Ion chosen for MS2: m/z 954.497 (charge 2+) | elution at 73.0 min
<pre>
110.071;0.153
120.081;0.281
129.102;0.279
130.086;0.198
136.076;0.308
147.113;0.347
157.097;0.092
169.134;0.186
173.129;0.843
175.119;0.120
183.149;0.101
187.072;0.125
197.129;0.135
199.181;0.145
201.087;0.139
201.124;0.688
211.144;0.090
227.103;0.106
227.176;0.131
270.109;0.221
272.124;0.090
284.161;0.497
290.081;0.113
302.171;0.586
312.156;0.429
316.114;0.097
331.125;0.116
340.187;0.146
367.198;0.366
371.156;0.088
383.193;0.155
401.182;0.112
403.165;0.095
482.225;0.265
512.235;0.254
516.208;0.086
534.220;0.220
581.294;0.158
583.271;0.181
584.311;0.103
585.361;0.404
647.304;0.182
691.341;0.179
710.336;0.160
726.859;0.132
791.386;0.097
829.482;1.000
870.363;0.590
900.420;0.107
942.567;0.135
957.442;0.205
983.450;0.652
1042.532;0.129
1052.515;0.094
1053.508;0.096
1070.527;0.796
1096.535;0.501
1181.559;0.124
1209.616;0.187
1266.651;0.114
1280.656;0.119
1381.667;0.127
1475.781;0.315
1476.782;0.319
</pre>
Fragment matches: y1 +K (147.113), y5 (585.361), y7 +PF (829.482), y8 +I (942.567), y13 (1475.781), b2 +TV (201.124), b3 +T (302.171), y1-H2O (129.102), y1-NH3 (130.086), b3-H2O (284.161), a2 (173.129), internal PGD (270.109), internal PLE (340.187), internal PGDT (371.156), internal PGDTY (534.220), internal PFPLE (584.311), internal PGDTYI (647.304), imm(F) (120.081), imm(Y) (136.076), y13 isotope (1476.782)
Top hit: TVTMPGDTYIPFPLEVK
Certainty: 90%
PTMs: none
Elemental formula: C89H138N18O26S
Calculated monoisotopic mass: 1906.9750 Da
Share of listed intensity explained: 46%
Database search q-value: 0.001
Measured neutral mass: 1906.979 Da
Termini: one end was not made by the enzyme
Residues whose order the peaks leave open: T1-V2, P5-Y9, P11-F12, P13-V16

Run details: Proteins were cut into peptides with trypsin. Tandem mass spectra were obtained on Orbitrap Exploris 480 by means of HCD fragmentation.